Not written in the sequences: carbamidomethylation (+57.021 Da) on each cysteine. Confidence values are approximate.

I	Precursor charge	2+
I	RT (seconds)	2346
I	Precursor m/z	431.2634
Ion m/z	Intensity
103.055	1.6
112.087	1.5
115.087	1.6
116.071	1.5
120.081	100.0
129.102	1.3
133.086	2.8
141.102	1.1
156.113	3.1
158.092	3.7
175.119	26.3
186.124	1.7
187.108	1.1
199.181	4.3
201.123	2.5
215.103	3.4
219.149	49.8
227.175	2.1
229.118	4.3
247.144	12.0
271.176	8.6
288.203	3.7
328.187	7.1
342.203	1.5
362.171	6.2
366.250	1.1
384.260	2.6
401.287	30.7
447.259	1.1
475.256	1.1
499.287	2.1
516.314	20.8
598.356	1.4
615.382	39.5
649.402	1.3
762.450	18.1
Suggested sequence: VFVDLIR, probability 99%
Elemental formula: C41H68N10O10 | Cleavages seen: 6 of 6 | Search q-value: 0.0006 | Stretches of unproven order: none
Identified fragments: imm R-NH3 (112.087); imm F (120.081); y1-NH3 (158.092); y1 (175.119); int(VD-CO) (187.108); int(LI-CO) (199.181); int(DL-CO) (201.123); int(VD) (215.103); a2 (219.149); int(LI) (227.175); int(DL) (229.118); b2 (247.144); y2-NH3 (271.176); y2 (288.203); int(VDL) (328.187); int(DLI) (342.203); int(FVD) (362.171); y3-NH3 (384.260); y3 (401.287); int(FVDL) (475.256); y4-NH3 (499.287); y4 (516.314); y5-NH3 (598.356); y5 (615.382); y6 (762.450)

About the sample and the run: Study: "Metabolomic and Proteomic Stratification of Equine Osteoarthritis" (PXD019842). The sample analysed here came from Equus caballus. The enzyme used for digestion was trypsin. The mass spectrometer was Q Exactive.